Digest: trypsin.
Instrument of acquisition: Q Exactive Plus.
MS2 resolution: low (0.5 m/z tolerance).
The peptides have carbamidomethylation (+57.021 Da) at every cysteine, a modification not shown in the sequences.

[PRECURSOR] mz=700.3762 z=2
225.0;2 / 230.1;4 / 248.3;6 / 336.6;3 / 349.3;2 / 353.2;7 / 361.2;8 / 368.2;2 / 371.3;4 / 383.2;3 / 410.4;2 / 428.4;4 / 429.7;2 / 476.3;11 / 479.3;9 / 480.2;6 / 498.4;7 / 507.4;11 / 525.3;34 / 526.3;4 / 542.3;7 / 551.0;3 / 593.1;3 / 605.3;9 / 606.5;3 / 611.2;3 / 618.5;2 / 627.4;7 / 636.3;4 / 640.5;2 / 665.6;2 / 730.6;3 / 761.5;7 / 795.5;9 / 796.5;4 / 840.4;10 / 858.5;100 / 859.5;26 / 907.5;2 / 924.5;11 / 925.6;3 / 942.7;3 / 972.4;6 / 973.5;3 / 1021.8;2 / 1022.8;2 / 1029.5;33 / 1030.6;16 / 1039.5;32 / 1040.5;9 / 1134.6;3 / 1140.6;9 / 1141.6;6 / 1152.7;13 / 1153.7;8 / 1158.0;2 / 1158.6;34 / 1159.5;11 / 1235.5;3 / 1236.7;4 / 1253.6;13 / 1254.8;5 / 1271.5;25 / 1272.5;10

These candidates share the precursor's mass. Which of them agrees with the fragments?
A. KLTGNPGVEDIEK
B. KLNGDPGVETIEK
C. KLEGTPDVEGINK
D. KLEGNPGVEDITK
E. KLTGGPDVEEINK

Result: D, KLEGNPGVEDITK.

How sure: very strong, 99%
Peak identities: 248.3: y(2) +TK; 361.2: y(3) +I; 476.3: y(4) +D; 605.3: y(5) +E; 761.5: y(7) +GV; 858.5: y(8) +P; 972.4: y(9) +N; 1029.5: y(10) +G; 1158.6: y(11) +E; 1271.5: y(12) +L; 636.3: y(12)^2+; 371.3: b(3) +KLE; 542.3: b(5) +GN; 795.5: b(8) +PGV; 924.5: b(9) +E; 1039.5: b(10) +D; 1152.7: b(11) +I; 1253.6: b(12) +T; 840.4: y(8)-H2O; 1140.6: y(11)-H2O; 353.2: b(3)-H2O; 410.4: b(4)-H2O; 525.3: b(5)-NH3; 907.5: b(9)-NH3; 1134.6: b(11)-H2O; 1236.7: b(12)-NH3; 526.3: b(5)-NH3 isotope; 606.5: y(5) isotope; 796.5: b(8) isotope; 859.5: y(8) isotope; 925.6: b(9) isotope; 973.5: y(9) isotope; 1030.6: y(10) isotope; 1040.5: b(10) isotope; 1153.7: b(11) isotope; 1159.5: y(11) isotope; 1272.5: y(12) isotope